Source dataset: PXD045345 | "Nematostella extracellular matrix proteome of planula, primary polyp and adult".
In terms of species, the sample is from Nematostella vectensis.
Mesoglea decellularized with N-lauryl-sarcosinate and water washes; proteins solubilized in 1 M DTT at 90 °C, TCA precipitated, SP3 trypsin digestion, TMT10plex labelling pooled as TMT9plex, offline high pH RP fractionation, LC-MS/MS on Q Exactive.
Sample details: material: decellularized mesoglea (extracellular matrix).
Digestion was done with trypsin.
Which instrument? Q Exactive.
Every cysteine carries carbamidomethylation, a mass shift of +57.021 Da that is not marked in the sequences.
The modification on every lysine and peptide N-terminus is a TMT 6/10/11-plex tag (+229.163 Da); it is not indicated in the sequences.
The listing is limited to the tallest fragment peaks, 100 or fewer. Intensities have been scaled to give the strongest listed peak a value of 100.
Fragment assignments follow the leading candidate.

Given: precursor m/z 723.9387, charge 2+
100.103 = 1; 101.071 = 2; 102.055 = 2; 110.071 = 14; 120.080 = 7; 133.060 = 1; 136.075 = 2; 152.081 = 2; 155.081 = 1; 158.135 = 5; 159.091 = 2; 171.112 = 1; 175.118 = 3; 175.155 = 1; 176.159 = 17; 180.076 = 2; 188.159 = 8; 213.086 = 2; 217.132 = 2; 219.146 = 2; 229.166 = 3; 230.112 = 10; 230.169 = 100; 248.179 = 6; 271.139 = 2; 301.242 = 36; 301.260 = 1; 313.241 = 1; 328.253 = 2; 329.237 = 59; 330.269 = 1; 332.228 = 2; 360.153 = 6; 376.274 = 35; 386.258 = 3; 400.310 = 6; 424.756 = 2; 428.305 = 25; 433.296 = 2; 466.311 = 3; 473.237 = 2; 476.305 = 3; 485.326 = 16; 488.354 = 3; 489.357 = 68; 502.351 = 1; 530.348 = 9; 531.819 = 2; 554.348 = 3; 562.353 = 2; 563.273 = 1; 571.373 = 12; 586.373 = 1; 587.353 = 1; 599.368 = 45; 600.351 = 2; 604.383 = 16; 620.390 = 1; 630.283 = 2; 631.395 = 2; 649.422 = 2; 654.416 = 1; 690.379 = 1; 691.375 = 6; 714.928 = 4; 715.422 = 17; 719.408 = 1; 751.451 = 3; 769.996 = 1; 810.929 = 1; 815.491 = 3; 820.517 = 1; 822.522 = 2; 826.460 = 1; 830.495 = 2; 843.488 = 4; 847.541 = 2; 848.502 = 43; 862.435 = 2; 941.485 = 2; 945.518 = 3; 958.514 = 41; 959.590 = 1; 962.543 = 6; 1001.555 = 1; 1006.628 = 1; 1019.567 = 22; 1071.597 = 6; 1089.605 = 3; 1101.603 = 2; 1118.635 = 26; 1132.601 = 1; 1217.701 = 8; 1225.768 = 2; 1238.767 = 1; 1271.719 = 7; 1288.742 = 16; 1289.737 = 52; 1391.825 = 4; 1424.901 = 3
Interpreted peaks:
y1	376.274
y2	489.357
y3	604.383
y4	751.451
y5	848.502
y5^2	424.756
y6	962.543
y7	1019.567
y8	1118.635
b1	329.237
b2	428.305
b3	485.326
b4	599.368
b6	843.488
b7	958.514
b8	1071.597
y3-18	586.373
y3-17	587.353
y5-18	830.495
y6-17	945.518
y7-18	1001.555
y8-17	1101.603
b6-17	826.460
b7-17	941.485
a1	301.242
a2	400.310
a4	571.373
a6	815.491
p-18^2	714.928
p-17^2	715.422
int(VGN)	271.139
int(PFD)	360.153
int(PFDL)	473.237
immonium F	120.080
whole tag	230.169
Peptide: VVGNPFDLK
Assignment confidence: very high
Monoisotopic mass: 1445.8648 Da
Error: -1.3 ppm
Matched intensity: 71%
Bond coverage: 8 of 8
Source protein: Aldehyde dehydrogenase domain-containing protein (NEMVEDRAFT_v1g179476, A7RLS5)
Position in protein: 353-361
Observed mass: 1445.863 Da
Stretches of unproven order: none